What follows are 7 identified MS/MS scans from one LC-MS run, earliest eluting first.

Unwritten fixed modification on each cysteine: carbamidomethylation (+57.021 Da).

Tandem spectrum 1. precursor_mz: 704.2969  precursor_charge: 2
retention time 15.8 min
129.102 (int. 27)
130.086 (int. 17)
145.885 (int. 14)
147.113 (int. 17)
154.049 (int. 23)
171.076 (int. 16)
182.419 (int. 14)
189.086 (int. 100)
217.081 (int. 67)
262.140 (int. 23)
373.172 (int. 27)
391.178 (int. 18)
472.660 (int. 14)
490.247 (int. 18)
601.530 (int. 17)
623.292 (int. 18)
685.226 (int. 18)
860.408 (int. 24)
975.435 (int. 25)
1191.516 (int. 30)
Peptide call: SESEDNQQVEDK, probability 99%
Modified residues: none
Formula: C54H86N16O28
Intensity explained: 75%
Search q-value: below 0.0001
Taxon: Mytilus edulis
Precursor neutral mass: 1406.579 Da
Identified fragments: y1-H2O 129.102 | y1-NH3 130.086 | y1 147.113 | a2 189.086 | b2 217.081 | y2 262.140 | y3-H2O 373.172 | y3 391.178 | y4 490.247 | y7 860.408 | y8 975.435 | y10 1191.516

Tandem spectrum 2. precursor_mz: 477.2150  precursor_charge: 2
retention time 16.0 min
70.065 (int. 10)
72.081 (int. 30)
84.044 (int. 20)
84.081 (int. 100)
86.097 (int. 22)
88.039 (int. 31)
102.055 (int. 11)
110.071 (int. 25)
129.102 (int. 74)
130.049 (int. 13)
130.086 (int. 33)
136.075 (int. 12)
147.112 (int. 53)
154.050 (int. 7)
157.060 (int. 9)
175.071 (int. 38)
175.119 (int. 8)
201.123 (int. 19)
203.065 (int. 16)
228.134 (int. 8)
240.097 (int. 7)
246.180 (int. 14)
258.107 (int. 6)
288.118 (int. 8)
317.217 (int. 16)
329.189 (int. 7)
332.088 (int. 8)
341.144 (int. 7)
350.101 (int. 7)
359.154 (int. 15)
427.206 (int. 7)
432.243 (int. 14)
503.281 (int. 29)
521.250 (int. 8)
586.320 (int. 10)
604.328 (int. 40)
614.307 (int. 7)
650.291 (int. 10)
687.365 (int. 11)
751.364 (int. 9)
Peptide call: DSM[Oxidation]TADAVK, probability 99%
Modified residues: oxidation on M3
Formula: C37H64N10O17S
Intensity explained: 72%
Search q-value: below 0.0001
Taxon: Mytilus edulis
Precursor neutral mass: 952.415 Da
Identified fragments: imm V 72.081 | imm K-NH3 84.081 | a1 88.039 | y1-H2O 129.102 | y1-NH3 130.086 | y1 147.112 | a2 175.071 | b2 203.065 | y2 246.180 | internal ADA 258.107 | internal TAD 288.118 | y3 317.217 | b3-H2O 332.088 | b3 350.101 | internal TADA 359.154 | y4 432.243 | y5 503.281 | y6-H2O 586.320 | y6 604.328 | y7-CH4SO 687.365 | y7 751.364

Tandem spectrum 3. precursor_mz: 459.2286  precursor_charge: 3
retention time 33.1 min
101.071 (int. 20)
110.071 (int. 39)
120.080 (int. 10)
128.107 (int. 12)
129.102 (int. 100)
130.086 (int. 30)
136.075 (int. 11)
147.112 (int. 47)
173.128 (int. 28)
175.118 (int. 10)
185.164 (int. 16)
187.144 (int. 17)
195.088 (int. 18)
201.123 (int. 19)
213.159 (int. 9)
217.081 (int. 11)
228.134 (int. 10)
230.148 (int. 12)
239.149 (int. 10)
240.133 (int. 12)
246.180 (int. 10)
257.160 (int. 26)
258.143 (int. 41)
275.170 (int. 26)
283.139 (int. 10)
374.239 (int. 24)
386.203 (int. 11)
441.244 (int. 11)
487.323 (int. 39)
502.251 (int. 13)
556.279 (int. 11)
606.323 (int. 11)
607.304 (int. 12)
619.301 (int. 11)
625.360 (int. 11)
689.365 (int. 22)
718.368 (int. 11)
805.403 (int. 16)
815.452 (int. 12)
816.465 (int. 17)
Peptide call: VTGDLHM[Oxidation]GGVM[Oxidation]VK, probability 99%
Modified residues: oxidation on M7 and oxidation on M11
Formula: C57H98N16O19S2
Intensity explained: 49%
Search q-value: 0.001
Taxon: Mytilus edulis
Precursor neutral mass: 1374.664 Da
Identified fragments: imm H 110.071 | y1-H2O 129.102 | y1-NH3 130.086 | y1 147.112 | a2 173.128 | b2 201.123 | a3 230.148 | b3-H2O 240.133 | y2 246.180 | b3 258.143 | y9^2 502.251 | y6 606.323 | y7-CH4SO 689.365

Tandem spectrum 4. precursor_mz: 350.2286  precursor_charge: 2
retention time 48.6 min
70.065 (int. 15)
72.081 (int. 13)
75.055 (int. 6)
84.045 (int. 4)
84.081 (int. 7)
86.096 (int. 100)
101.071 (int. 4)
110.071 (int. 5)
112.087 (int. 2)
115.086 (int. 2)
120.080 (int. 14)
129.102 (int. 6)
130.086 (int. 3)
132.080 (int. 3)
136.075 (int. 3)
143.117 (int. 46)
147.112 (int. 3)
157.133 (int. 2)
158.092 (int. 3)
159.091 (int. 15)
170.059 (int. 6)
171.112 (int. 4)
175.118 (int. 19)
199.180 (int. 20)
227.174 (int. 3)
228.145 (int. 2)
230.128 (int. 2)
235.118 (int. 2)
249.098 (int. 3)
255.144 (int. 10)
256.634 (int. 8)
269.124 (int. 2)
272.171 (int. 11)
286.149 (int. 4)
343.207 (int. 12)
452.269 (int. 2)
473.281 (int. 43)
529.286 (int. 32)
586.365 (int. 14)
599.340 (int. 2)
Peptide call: LIGLGAR, probability 95%
Modified residues: none
Formula: C31H58N10O8
Intensity explained: 57%
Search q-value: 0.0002
Taxon: Mytilus edulis
Precursor neutral mass: 698.443 Da
Identified fragments: imm L/I 86.096 | imm R-NH3 112.087 | internal IG-CO 143.117 | y1-NH3 158.092 | internal IG 171.112 | y1 175.118 | a2 199.180 | b2 227.174 | y2-H2O 228.145 | y3-NH3 286.149 | y5 473.281 | y6 586.365

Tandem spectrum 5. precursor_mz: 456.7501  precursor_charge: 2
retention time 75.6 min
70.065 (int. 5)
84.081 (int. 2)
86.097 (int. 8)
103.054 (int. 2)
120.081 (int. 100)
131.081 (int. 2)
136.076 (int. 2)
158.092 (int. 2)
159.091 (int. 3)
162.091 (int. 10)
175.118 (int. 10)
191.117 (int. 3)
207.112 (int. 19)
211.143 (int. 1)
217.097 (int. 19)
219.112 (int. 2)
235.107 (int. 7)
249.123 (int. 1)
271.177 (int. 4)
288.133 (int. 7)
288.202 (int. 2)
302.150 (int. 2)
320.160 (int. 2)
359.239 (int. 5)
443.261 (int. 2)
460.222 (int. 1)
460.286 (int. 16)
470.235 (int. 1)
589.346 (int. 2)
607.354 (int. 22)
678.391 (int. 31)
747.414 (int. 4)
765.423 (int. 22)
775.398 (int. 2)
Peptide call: FSAFTALR, probability 99%
Modified residues: none
Formula: C43H65N11O11
Intensity explained: 91%
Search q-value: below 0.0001
Taxon: Mytilus edulis
Precursor neutral mass: 911.486 Da
Identified fragments: imm L/I 86.097 | imm F 120.081 | y1-NH3 158.092 | y1 175.118 | internal AF-CO 191.117 | a2 207.112 | b2-H2O 217.097 | internal AF 219.112 | b2 235.107 | internal FT 249.123 | y2-NH3 271.177 | b3-H2O 288.133 | y2 288.202 | internal AFT-H2O 302.150 | internal AFT 320.160 | y3 359.239 | y4-NH3 443.261 | y4 460.286 | y5-H2O 589.346 | y5 607.354 | y6 678.391 | y7-H2O 747.414 | y7 765.423

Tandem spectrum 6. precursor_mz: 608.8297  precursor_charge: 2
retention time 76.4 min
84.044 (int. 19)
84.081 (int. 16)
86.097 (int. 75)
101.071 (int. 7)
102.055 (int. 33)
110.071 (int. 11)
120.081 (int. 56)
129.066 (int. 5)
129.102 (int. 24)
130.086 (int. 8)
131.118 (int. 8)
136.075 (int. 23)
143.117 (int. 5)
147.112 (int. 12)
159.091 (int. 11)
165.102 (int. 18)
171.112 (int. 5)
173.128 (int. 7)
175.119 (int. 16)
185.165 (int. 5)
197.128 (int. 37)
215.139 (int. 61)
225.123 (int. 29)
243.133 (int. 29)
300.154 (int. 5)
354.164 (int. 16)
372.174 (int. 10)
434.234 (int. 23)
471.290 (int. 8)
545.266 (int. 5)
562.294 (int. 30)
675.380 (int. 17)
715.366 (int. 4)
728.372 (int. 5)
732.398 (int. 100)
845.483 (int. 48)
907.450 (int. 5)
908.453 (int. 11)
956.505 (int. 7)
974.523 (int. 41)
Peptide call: ELELGLQSTAR, probability 99%
Modified residues: none
Formula: C51H89N15O19
Intensity explained: 68%
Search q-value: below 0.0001
Taxon: Mytilus edulis
Precursor neutral mass: 1215.645 Da
Identified fragments: imm E-H2O 84.044 | imm L/I 86.097 | imm Q 101.071 | a1 102.055 | internal LG-CO 143.117 | internal LG 171.112 | y1 175.119 | a2 215.139 | b2-H2O 225.123 | b2 243.133 | internal ELG 300.154 | b3-H2O 354.164 | b3 372.174 | y4 434.234 | y5-NH3 545.266 | y5 562.294 | y6 675.380 | y7-NH3 715.366 | y7 732.398 | y8 845.483 | y9-H2O 956.505 | y9 974.523

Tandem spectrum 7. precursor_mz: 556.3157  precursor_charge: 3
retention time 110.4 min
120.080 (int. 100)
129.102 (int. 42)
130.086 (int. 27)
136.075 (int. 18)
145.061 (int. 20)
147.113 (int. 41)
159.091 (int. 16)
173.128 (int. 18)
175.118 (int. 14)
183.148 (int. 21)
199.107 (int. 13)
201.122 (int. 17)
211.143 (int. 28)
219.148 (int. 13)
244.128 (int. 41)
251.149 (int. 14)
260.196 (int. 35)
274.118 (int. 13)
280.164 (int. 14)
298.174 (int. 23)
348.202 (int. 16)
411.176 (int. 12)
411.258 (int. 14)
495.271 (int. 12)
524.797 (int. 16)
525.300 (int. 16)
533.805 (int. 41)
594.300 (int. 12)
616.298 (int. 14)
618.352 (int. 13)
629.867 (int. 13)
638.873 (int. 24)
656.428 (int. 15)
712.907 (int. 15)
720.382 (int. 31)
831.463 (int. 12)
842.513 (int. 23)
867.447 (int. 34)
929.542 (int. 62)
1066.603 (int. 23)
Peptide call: SGVFPLHSWVPSIIK, probability 99%
Modified residues: none
Formula: C81H123N19O19
Intensity explained: 83%
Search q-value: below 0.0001
Precursor neutral mass: 1665.925 Da
Identified fragments: imm F 120.080 | y1-H2O 129.102 | y1-NH3 130.086 | b2 145.061 | y1 147.113 | imm W 159.091 | internal SI-CO 173.128 | internal PL-CO 183.148 | internal SI 201.122 | internal PL 211.143 | b3 244.128 | internal LH 251.149 | y2 260.196 | internal SW 274.118 | internal PSI-H2O 280.164 | internal PSI 298.174 | internal PLH 348.202 | internal HSW 411.176 | internal PSII 411.258 | internal FPLH 495.271 | y9-H2O^2 524.797 | y9-H2O^2 M+1 525.300 | y9^2 533.805 | y11-H2O^2 629.867 | y11^2 638.873 | y6 656.428 | b7-H2O 720.382 | y7 842.513 | y8 929.542 | y9 1066.603

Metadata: Sample: Mytilus edulis. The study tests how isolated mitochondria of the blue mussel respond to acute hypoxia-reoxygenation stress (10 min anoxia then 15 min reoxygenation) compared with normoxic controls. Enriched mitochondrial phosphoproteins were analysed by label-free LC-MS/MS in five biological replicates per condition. The sample: material: digestive gland mitochondria; extract: phosphoprotein enrichment; treatment: normoxic control. Proteins were subjected to digestion with trypsin. Instrument: Q Exactive.